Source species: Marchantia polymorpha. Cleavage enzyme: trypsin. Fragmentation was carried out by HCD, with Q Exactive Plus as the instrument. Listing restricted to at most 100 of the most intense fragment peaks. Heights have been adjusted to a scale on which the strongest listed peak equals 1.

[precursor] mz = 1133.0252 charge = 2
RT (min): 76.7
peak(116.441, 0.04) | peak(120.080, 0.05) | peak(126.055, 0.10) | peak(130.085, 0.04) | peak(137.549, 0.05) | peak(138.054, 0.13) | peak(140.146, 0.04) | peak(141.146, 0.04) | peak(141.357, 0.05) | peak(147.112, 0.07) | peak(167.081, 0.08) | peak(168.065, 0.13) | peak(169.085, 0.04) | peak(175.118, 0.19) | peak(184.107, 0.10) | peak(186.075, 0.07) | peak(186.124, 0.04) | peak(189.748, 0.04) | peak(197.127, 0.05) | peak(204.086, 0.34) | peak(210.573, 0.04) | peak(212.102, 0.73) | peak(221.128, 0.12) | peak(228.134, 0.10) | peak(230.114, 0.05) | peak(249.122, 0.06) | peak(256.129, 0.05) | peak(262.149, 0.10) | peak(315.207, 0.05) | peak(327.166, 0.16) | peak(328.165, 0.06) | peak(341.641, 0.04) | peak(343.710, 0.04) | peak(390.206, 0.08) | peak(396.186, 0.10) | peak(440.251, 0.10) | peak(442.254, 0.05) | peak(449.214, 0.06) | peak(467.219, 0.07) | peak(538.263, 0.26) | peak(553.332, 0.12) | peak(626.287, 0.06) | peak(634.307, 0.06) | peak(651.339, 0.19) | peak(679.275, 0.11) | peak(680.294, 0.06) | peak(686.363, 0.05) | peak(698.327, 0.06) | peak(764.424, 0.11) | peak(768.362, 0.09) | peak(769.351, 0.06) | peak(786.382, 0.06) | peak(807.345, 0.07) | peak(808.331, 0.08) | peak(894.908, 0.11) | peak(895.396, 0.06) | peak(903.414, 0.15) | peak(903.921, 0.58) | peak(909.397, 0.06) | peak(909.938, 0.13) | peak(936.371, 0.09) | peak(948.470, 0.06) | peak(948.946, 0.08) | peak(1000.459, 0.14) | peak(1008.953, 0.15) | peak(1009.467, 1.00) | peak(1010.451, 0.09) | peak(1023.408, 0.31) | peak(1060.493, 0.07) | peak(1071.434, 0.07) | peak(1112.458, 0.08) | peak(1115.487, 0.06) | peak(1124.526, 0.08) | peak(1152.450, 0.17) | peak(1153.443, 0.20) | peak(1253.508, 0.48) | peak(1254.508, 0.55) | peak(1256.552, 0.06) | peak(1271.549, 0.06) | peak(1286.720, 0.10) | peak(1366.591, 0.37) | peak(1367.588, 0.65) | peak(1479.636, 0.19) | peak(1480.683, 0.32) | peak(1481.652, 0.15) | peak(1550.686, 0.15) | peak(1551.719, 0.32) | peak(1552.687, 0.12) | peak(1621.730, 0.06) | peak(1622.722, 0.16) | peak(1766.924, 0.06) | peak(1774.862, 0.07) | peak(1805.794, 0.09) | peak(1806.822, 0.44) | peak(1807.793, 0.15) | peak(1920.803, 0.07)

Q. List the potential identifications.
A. FTPNPSAAILTESEQC(+57.02)EQSR
Estimated confidence: high
Not ruled out: n/a

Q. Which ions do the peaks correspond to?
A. 212.102 -> internal SAA-18, 1254.508 -> y10 M+1, 1253.508 -> y10, 1366.591 -> y11, 1023.408 -> y8, 1153.443 -> y9 M+1, 1479.636 -> y12, 175.118 -> y1, 1152.450 -> y9, 327.166 -> internal PSAA, 903.414 -> y16(2+), 1550.686 -> y13, 1008.953 -> y18(2+), 1000.459 -> y18-17(2+), 221.128 -> a2, 553.332 -> internal PSAAIL, 894.908 -> y16-17(2+), 679.275 -> y5, 396.186 -> internal PNPS, 440.251 -> internal PSAAI, 262.149 -> y2, 768.362 -> b8-18, 936.371 -> y7, 1805.794 -> y16, 390.206 -> y3, 1124.526 -> prec-17(2+), 807.345 -> y6, 467.219 -> internal PNPSA, 1621.730 -> y14, 786.382 -> b8, 769.351 -> b8-17, 249.122 -> b2, 698.327 -> b7-17, 328.165 -> b3-18, 626.287 -> b6-18, 230.114 -> internal SAA, 120.080 -> imm F, 256.129 -> internal PSA

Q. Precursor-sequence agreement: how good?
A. Theory gives m/z 1133.0262; the error is then -0.9 ppm.